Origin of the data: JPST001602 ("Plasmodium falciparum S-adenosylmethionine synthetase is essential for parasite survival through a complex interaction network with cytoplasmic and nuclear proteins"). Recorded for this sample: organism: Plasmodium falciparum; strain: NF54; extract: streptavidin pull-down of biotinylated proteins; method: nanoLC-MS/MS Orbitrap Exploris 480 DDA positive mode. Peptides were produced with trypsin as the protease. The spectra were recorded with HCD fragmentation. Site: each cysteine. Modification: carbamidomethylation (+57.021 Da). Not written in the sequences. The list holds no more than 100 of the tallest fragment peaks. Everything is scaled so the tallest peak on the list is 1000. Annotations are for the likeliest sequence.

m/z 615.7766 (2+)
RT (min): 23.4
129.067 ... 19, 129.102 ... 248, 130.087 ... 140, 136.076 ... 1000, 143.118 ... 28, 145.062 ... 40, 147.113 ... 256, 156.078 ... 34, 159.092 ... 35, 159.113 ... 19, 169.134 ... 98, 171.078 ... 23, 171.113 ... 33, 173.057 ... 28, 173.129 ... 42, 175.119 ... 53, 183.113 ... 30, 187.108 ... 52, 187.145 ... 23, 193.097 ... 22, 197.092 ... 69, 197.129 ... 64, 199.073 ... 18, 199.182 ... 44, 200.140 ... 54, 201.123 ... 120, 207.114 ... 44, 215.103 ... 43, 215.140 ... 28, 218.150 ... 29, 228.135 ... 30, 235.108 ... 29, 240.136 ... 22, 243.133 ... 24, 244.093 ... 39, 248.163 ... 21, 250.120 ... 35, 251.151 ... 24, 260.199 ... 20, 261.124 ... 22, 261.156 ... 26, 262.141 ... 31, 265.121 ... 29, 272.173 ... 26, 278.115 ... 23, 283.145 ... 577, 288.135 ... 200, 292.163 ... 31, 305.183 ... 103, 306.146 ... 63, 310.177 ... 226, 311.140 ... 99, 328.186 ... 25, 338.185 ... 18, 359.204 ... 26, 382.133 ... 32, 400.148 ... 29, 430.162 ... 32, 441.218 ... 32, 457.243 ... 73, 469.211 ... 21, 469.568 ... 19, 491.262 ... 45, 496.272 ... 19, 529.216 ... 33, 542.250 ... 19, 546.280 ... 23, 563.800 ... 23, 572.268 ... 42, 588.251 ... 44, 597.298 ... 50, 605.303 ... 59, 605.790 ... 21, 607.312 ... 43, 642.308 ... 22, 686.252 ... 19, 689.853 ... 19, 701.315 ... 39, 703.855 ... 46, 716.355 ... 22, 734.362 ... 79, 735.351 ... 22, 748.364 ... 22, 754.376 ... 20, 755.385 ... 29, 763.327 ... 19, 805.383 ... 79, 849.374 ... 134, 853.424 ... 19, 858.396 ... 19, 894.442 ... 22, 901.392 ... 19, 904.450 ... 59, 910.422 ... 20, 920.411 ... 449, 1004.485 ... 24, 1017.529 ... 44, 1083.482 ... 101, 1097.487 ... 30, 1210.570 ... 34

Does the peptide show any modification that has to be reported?
Nope.

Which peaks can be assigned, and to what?
147.11 [y1]; 218.15 [y2]; 305.18 [y3]; 491.26 [y4]; 605.30 [y5]; 849.37 [y7]; 920.41 [y8]; 1083.48 [y9]; 311.14 [b2]; 129.10 [y1-18]; 130.09 [y1-17]; 200.14 [y2-18]; 201.12 [y2-17]; 283.15 [a2]; 207.11 [int(YA-28)]; 235.11 [int(YA)]; 244.09 [int(EN)]; 136.08 [imm Y]; 159.09 [imm W]

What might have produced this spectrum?
1) FYADENWSAK (firm, 99%)

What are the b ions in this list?
b2.

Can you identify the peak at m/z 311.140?
That's b2 at m/z 311.140, in other words the first 2 residues (FY), charge 1+.

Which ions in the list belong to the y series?
y1, y2, y3, y4, y5, y7, y8 and y9.